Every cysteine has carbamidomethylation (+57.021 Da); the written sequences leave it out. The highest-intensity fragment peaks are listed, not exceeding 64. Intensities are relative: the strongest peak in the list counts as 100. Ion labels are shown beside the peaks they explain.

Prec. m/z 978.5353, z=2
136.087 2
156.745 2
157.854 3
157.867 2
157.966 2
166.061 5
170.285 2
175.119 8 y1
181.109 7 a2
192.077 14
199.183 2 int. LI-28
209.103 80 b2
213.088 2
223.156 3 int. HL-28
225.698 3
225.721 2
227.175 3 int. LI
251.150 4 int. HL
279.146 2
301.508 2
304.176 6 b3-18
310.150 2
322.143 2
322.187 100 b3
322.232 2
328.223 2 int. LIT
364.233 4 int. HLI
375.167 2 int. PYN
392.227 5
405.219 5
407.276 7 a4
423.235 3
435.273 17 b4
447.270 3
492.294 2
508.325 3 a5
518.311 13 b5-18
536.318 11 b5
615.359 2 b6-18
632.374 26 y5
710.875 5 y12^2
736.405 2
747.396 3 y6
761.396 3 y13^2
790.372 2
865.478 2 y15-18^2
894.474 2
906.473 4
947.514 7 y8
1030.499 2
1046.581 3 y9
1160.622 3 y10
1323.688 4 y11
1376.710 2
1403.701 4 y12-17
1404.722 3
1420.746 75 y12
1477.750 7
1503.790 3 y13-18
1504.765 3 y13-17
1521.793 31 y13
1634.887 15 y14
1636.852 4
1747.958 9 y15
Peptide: AHLITPYNVTVDKVTER [0.70] or AHIITPYNVTVDKVTER [0.30]
Leucine and isoleucine cannot be told apart here.
Neutral mass: 1955.056 Da

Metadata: The sample comes from Streptomyces peucetius subsp. caesius. Proteolytic enzyme: trypsin. Run on Q Exactive HF, fragmented with HCD.